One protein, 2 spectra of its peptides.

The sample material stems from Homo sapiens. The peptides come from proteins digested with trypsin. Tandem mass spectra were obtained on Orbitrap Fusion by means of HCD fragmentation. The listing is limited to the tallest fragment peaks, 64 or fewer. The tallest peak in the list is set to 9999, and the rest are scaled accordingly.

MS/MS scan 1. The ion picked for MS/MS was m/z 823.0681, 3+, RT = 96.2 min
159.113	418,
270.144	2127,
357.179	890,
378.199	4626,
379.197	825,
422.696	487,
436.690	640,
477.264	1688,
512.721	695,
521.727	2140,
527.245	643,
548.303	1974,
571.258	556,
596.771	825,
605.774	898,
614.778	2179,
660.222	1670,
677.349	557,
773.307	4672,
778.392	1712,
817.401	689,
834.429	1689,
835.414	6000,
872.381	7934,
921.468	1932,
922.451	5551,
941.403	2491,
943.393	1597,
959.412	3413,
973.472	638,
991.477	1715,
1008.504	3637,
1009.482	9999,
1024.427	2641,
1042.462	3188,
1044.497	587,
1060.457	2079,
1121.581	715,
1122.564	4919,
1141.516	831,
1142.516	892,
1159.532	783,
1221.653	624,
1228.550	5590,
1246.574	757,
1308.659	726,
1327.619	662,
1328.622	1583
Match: YEHDDIVSTVSVLSSGTQ(+0.98)AVSGSK
Confidence: 0.99
Fragment matches: y4 = 378.199, b7^2 = 436.690, y5 = 477.264, b9-H2O^2 = 521.727, y6 = 548.303, b10-H2O^2 = 571.258, b11-H2O^2 = 614.778, b5 = 660.222, y7 = 677.349, b6 = 773.307, y8 = 778.392, precursor-NH3^3 = 817.401, y9 = 835.414, b7 = 872.381, y10 = 922.451, b8-H2O = 941.403, b8 = 959.412, y11-H2O = 991.477, y11 = 1009.482, b9-H2O = 1042.462, b9 = 1060.457, y12 = 1122.564, b10-H2O = 1141.516, b10-H2O isotope = 1142.516, b10 = 1159.532, y13 = 1221.653, b11-H2O = 1228.550, b11 = 1246.574, y14 = 1308.659, b12-H2O = 1327.619

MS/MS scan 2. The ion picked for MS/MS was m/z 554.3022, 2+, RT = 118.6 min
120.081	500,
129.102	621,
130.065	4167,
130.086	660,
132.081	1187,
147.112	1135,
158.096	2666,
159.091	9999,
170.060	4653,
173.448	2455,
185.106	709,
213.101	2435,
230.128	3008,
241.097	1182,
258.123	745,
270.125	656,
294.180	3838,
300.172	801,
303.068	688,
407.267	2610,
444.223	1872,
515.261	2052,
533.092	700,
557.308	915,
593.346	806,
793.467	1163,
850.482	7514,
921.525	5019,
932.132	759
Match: WAGSLWLFK
Confidence: 0.99
Fragment matches: F immonium = 120.081, y1-H2O = 129.102, y1-NH3 = 130.086, y1 = 147.112, W immonium = 159.091, a2 = 230.128, b2 = 258.123, y2 = 294.180, int(LW) = 300.172, y3 = 407.267, int(GSLW) = 444.223, b5 = 515.261, y4 = 593.346, y6 = 793.467, y7 = 850.482, y8 = 921.525

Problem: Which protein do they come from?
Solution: Methylosome protein WDR77 (WDR77, Q9BQA1).

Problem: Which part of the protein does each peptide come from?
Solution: WAGSLWLFK (54-62), YEHDDIVSTVSVLSSGTQAVSGSK (122-145).

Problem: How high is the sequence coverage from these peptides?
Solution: 33 of its 342 residues (10%).